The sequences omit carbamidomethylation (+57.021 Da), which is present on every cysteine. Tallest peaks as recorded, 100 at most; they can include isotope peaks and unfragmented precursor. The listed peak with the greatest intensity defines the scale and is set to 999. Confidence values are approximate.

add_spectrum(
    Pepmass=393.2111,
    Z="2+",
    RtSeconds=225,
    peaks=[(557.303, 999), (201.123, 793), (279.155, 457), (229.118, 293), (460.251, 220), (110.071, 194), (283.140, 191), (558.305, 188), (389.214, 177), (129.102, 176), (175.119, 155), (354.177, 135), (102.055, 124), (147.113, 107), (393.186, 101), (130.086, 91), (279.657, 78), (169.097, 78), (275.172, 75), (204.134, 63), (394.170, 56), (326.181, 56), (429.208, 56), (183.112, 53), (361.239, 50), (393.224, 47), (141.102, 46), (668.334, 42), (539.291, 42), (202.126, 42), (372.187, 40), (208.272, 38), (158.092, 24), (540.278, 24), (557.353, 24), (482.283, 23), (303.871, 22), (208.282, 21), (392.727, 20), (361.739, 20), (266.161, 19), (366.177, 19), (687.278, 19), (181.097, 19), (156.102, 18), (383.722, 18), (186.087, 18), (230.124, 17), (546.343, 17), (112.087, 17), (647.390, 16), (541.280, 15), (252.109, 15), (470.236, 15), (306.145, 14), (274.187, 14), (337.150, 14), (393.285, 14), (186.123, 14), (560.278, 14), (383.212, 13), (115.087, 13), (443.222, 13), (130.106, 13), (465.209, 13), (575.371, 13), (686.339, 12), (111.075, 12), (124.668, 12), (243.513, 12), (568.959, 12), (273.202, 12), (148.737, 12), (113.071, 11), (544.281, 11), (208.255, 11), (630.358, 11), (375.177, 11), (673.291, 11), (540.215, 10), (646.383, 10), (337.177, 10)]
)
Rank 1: VEPANAGK (confidence 0.99)
Theoretical neutral mass: 784.4079 Da; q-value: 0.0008; From protein: Titin (TTN, Q8WZ42); Taxon: Homo sapiens; Measured neutral mass: 784.408 Da; Order not fixed by the main ion series: V1-E2
Peak annotations: 102.06 [immonium E]; 129.10 [y_1-H2O]; 130.09 [y_1-NH3]; 130.11 [y_1-H2O+i]; 141.10 [int PA-CO]; 147.11 [y_1]; 158.09 [int AN-CO]; 169.10 [int PA]; 186.09 [int AN]; 186.12 [y_2-H2O]; 201.12 [a_2]; 202.13 [a_2+i]; 204.13 [y_2]; 229.12 [b_2]; 275.17 [y_3]; 279.16 [y_6^2]; 279.66 [y_6^2+i]; 283.14 [int PAN]; 354.18 [int PANA]; 372.19 [y_4-NH3]; 389.21 [y_4]; 443.22 [y_5-NH3]; 460.25 [y_5]; 540.28 [y_6-NH3]; 541.28 [y_6-NH3+i]; 557.30 [y_6]; 558.31 [y_6+i]; 668.33 [y_7-H2O]

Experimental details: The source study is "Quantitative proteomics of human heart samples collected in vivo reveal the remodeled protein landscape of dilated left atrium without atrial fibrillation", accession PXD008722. Derived from Homo sapiens. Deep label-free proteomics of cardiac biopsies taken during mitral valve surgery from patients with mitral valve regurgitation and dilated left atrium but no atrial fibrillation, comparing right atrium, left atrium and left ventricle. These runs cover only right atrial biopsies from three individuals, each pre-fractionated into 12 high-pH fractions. Recorded for this sample: material: right atrium biopsy; clinical group: mitral valve regurgitation; fraction: 2. Protease used: trypsin. Tandem mass spectra were obtained on Q Exactive by means of HCD fragmentation.